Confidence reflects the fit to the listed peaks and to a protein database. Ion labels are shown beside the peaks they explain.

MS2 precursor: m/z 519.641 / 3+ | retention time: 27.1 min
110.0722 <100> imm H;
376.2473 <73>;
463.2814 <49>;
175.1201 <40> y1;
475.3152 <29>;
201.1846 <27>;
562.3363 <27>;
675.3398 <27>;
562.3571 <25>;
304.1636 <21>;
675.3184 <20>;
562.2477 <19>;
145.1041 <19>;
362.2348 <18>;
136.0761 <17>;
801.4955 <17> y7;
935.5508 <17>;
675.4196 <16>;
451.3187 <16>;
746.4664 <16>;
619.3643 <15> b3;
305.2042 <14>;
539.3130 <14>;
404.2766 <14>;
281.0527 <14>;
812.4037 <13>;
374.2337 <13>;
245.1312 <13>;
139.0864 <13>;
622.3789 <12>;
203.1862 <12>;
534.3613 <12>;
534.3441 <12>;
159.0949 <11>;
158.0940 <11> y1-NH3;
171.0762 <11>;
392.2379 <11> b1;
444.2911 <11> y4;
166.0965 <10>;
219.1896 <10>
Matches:
  [+304.2054]-SVQHPFLVGLR | 99%
Chemical formula: C65[13C]7H117N20[15N]O17
Share of listed intensity explained: 24%
Bond coverage: 5 of 10
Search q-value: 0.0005
From protein: Serum/glucocorticoid regulated kinase 2 (SGK2, A0ABI7YT59)
Position in protein: 115-125
Protein's organism: Felis catus
Neutral mass: 1555.901 Da

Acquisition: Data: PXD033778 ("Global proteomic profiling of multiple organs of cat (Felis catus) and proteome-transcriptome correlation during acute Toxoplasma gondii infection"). This one is from Felis catus. Sample conditions: time: 7 days post-infection. Peptides were produced with trypsin as the protease. Instrument used: TripleTOF 5600.